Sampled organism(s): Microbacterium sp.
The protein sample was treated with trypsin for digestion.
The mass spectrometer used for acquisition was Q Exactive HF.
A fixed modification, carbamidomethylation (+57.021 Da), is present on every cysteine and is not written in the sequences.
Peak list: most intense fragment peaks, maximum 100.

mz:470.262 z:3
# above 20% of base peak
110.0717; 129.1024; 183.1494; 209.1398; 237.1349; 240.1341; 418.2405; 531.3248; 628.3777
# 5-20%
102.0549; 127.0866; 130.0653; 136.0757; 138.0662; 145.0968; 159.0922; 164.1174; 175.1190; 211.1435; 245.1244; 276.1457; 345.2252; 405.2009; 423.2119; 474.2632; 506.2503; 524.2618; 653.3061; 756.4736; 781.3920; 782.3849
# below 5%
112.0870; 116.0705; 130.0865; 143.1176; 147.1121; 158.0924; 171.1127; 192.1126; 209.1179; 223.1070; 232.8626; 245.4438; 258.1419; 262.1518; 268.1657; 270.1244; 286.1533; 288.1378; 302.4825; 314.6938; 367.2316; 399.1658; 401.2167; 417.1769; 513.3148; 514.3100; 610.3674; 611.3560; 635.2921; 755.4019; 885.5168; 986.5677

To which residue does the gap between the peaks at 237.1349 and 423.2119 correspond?
Spacing 186.0770 -> tryptophan (W), residue mass 186.0793.

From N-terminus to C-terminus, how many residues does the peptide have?
The peptide is 12 residues long.

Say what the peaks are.
175.12 y1, 262.15 y2, 418.24 y4, 531.32 y5, 628.38 y6, 314.69 y6^2+, 756.47 y7, 885.52 y8, 986.57 y9, 237.13 b2, 423.21 b3, 524.26 b4, 653.31 b5, 781.39 b6, 158.09 y1-NH3, 245.12 y2-NH3, 401.22 y4-NH3, 513.31 y5-H2O, 610.37 y6-H2O, 611.36 y6-NH3, 405.20 b3-H2O, 506.25 b4-H2O, 635.29 b5-H2O, 209.14 a2, 143.12 int. IG-CO, 171.11 int. IG, 183.15 int. PI-CO, 211.14 int. PI, 268.17 int. PIG, 286.15 int. VW, 367.23 int. PIGV, 399.17 int. WTE-H2O, 417.18 int. WTE, 102.05 E immonium, 110.07 H immonium, 112.09 R-NH3 immonium, 159.09 W immonium

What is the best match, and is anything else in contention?
HVWTEKPIGVSR [0.99]